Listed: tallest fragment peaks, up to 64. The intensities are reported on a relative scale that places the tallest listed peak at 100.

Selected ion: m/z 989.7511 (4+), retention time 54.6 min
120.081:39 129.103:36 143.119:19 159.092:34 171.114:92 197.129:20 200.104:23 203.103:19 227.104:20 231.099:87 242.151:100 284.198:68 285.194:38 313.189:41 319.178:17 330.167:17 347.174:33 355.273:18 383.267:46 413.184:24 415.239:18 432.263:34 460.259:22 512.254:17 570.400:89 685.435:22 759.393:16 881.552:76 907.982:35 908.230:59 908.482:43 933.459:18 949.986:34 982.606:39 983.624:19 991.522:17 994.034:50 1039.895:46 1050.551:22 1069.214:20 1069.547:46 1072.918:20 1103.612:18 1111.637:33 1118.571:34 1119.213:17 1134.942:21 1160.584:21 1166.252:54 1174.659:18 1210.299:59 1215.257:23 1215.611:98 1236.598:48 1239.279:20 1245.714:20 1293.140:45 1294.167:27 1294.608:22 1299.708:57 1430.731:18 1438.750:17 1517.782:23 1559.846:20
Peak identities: 120.081 (F immonium) | 129.103 (y1-H2O) | 143.119 (a2) | 159.092 (W immonium) | 171.114 (b2) | 200.104 (int(GAA)) | 242.151 (b3) | 285.194 (a4) | 313.189 (b4) | 347.174 (int(GAAF)) | 432.263 (a5) | 460.259 (b5) | 570.400 (y5) | 685.435 (y6) | 759.393 (y14^2) | 881.552 (y8) | 933.459 (b19-NH3^2) | 982.606 (y9) | 1069.214 (y29^3) | 1069.547 (y29^3 iso1) | 1111.637 (y10) | 1166.252 (y32^3) | 1299.708 (y12) | 1430.731 (y13) | 1517.782 (y14)
Putative IDs:
1. IGAAFGSFGWSGESVKSITEWLQSMGMETPVDPVKVK | 0.90
Molecular formula: C179H275N43O54S2
Explained intensity: 45%
Bond coverage: 13 of 36
Source protein: Rubredoxin-oxygen oxidoreductase (roO, Q726B7)
Taxon: Nitratidesulfovibrio vulgaris
Measured neutral mass: 3954.975 Da
Order not shown by the fragments: I1-G2, G6-F8, G9-Q23, G26-M27, P30-V31, P33-K37

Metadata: Organisms in this study: Nitratidesulfovibrio vulgaris str. Hildenborough and Methanococcus maripaludis S2. Recorded for this sample: material: whole cells; medium: CCMA medium, anaerobic, 37 °C; time: stationary phase. Cleavage enzyme: trypsin. Measured on Orbitrap Exploris 480 (HCD).